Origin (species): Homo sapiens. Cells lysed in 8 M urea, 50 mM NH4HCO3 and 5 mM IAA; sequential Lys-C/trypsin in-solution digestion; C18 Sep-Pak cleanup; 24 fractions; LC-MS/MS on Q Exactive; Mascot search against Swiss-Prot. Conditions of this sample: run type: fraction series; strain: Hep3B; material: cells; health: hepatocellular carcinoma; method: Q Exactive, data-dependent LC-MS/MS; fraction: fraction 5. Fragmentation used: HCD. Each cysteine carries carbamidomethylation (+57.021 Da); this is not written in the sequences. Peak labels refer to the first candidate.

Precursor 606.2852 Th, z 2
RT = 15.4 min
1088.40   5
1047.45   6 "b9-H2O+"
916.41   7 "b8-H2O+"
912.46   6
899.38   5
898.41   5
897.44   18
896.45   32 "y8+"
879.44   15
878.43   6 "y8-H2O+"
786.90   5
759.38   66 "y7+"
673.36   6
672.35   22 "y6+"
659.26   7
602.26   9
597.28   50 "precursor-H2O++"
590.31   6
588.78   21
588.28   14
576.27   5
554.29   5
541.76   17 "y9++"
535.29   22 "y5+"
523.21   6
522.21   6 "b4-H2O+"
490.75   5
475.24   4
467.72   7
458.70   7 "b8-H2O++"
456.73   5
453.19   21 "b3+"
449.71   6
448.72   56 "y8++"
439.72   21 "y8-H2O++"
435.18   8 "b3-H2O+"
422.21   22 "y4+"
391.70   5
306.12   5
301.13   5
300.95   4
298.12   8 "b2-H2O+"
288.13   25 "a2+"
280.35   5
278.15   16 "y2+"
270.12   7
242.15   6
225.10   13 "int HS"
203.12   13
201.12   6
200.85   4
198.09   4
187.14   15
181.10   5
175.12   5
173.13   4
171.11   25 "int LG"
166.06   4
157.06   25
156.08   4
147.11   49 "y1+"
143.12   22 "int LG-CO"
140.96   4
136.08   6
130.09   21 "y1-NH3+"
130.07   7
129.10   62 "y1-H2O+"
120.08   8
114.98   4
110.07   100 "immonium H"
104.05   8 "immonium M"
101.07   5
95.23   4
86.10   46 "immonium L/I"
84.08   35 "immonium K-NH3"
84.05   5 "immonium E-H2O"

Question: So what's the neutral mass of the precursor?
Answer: In daltons, 1210.556, from (m/z − 1.00728) × 2.

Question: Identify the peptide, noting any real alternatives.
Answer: EWHSHLGSMK
Conf.: near certain

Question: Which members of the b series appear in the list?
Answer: b3.